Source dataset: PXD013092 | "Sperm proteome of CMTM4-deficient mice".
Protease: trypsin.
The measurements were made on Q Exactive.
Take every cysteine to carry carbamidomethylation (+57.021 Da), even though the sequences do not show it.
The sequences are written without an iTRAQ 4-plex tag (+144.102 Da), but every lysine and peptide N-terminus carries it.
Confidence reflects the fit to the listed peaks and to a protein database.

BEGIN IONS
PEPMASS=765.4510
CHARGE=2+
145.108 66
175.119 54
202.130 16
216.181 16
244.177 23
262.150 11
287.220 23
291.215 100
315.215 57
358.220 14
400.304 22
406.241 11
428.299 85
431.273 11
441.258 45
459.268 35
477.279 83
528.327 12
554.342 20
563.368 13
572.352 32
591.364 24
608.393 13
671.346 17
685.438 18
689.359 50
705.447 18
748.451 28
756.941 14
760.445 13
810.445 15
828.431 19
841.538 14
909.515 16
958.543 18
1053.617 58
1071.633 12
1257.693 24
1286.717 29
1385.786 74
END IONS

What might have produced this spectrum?
VNTLIRPDGEK, 99%

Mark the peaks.
y1 291.215, y3 477.279, cleaved tag 145.108, b8 1053.617, y5 689.359, b3-H2O 441.258, b3 459.268, b4 572.352, y10 1286.717, b1 244.177, b4-H2O 554.342, y6-NH3 828.431, b5 685.438, y7 958.543, y5-H2O 671.346, a1 216.181, p-NH3²⁺ 756.941, b6 841.538, b2 358.220, y8 1071.633, a3 431.273

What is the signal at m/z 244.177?
m/z 244.177 = b1; the first residue (V), charge 1+.

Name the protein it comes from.
Large ribosomal subunit protein uL23 (Rpl23a, P62751), residues 124 to 134.

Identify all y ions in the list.
y1, y3, y5, y7, y8 and y10.